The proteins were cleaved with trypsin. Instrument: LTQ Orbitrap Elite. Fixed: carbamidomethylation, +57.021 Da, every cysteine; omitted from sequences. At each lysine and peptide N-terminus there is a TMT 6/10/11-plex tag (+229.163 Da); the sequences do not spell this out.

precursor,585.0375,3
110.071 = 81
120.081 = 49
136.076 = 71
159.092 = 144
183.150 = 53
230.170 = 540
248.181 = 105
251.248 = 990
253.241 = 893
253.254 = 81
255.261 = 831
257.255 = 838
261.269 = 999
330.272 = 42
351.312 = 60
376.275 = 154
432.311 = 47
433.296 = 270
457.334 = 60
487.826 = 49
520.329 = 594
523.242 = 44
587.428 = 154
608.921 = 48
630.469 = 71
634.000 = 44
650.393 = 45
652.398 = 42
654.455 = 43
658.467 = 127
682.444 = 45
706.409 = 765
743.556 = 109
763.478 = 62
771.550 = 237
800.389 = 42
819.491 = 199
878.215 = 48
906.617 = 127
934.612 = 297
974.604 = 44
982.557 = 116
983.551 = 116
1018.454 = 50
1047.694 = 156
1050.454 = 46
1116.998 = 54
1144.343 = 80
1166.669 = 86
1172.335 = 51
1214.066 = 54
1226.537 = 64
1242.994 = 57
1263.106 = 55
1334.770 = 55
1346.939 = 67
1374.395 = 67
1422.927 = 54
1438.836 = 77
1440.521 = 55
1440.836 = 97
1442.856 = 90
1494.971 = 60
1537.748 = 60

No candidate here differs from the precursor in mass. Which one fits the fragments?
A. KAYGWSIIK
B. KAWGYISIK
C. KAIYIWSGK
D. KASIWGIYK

Which one? C, KAIYIWSGK.

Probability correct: 0.99
Fragment ions: imm(Y) at 136.076 | imm(W) at 159.092 | whole tag at 230.170 | y1 at 376.275 | y2 at 433.296 | y3 at 520.329 | b1 at 587.428 | a2 at 630.469 | b7-NH3²⁺ at 652.398 | b2 at 658.467 | y4 at 706.409 | a3 at 743.556 | b3 at 771.550 | y5 at 819.491 | a4 at 906.617 | b4 at 934.612 | y6 at 982.557 | b5 at 1047.694 | y8 at 1166.669